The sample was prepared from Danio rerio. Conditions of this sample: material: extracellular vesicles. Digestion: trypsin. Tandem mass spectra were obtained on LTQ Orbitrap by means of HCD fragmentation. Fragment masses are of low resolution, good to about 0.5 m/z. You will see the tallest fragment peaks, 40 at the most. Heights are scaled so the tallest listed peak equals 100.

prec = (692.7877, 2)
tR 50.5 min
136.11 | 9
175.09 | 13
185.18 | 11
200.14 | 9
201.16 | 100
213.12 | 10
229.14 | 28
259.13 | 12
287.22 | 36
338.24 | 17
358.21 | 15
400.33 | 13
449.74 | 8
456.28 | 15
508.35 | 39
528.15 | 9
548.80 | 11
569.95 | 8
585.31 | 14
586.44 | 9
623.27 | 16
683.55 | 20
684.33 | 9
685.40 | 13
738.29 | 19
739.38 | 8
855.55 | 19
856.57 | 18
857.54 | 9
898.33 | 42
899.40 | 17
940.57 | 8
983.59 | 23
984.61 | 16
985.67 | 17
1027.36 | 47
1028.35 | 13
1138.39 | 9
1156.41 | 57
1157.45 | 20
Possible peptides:
  DIEEC[+57.0215]DDGLYR [very strong, 99%]
Molecular formula: C56H85N15O24S
Monoisotopic mass: 1383.5613 Da
Share of listed intensity explained: 63%
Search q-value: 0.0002
Species: Danio rerio
Neutral mass: 1383.561 Da
Marked peaks: 136.11 -> immonium Y; 175.09 -> y1; 201.16 -> a2; 229.14 -> b2; 338.24 -> y2; 358.21 -> b3; 449.74 -> y7++; 508.35 -> y4; 623.27 -> y5; 683.55 -> p-H2O++; 738.29 -> y6; 739.38 -> y6 iso1; 898.33 -> y7; 899.40 -> y7 iso1; 1027.36 -> y8; 1028.35 -> y8 iso1; 1138.39 -> y9-H2O; 1156.41 -> y9; 1157.45 -> y9 iso1